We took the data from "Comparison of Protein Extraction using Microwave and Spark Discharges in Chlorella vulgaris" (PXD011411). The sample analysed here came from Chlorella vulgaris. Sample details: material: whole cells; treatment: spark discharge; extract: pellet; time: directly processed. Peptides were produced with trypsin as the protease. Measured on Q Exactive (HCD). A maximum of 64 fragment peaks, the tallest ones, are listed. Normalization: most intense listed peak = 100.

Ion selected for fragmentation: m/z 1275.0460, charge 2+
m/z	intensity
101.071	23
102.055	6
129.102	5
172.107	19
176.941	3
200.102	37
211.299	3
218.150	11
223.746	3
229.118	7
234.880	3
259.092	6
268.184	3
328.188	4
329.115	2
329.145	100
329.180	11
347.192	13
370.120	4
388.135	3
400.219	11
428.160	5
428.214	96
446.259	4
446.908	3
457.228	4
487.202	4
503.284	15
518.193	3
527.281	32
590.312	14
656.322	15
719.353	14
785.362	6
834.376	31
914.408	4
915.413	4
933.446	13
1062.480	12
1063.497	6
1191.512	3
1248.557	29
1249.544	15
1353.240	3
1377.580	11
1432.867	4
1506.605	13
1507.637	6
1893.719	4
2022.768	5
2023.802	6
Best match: [Carbamidomethyl]-AAEVVEEEEEEGEEVDESGVEAK
Probability: 0.75
Also possible: other (confidence 0.25)
Precursor neutral mass: 2548.077 Da
Fragment matches:
ion	m/z
y2	218.150
y3	347.192
y4	446.259
y5	503.284
y6	590.312
y7	719.353
y8	834.376
y9	933.446
y10	1062.480
y12	1248.557
y13	1377.580
b2	200.102
b3	329.145
b4	428.214
b5	527.281
b6	656.322
b7	785.362
b8	914.408
y1-H2O	129.102
y3-H2O	329.180
a1	101.071
a2	172.107
a4	400.219
int. EV	229.118
int. EE	259.092
int. EVV	328.188
int. EEE-H2O	370.120
int. EEE	388.135
int. EVVE	457.228
int. VEEE	487.202
immonium E	102.055
b8 isotope	915.413